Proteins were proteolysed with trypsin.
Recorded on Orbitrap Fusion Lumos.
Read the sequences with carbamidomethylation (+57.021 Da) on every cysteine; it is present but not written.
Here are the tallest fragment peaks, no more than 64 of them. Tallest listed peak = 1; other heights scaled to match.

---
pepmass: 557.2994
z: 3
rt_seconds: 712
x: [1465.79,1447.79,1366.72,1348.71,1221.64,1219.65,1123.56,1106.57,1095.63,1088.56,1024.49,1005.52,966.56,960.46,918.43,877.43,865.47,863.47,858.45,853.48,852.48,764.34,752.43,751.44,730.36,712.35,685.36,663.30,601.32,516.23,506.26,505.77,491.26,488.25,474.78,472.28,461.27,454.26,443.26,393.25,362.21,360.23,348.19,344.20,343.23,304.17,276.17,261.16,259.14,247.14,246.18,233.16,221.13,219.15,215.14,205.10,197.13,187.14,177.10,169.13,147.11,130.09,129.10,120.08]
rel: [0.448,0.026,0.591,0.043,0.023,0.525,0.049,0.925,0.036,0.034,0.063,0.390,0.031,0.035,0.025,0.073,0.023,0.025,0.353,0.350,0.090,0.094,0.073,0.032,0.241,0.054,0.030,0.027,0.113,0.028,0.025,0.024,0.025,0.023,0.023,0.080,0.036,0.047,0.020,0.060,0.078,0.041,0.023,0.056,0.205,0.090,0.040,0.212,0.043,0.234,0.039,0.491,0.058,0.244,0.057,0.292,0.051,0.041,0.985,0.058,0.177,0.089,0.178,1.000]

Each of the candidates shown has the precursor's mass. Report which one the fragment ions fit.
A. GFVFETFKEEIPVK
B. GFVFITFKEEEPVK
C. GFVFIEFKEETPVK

Option: B; peptide: GFVFITFKEEEPVK.

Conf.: secure
Peaks accounted for: 120.08 [imm. F], 177.10 [a(2)], 1106.57 [y(9)], 1366.72 [y(11)], 1219.65 [y(10)], 233.16 [int(FI-28)], 1465.79 [y(12)], 1005.52 [y(8)], 858.45 [y(7)], 205.10 [b(2)], 219.15 [int(FV-28)], 730.36 [y(6)], 247.14 [int(FV)], 261.16 [int(FI)], 343.23 [y(3)], 129.10 [y(1)-18], 147.11 [y(1)], 601.32 [y(5)], 304.17 [b(3)], 130.09 [y(1)-17], 472.28 [y(4)], 362.21 [int(FIT)], 169.13 [int(PV-28)], 215.14 [int(IT)], 344.20 [int(FIT-18)], 712.35 [y(6)-18], 197.13 [int(PV)], 454.26 [y(4)-18], 1348.71 [y(11)-18], 187.14 [int(IT-28)], 360.23 [int(VFI)], 276.17 [a(3)], 246.18 [y(2)], 461.27 [int(VFIT)], 1088.56 [y(9)-18], 516.23 [int(KEEE)], 1447.79 [y(12)-18], 506.26 [int(TFKE)]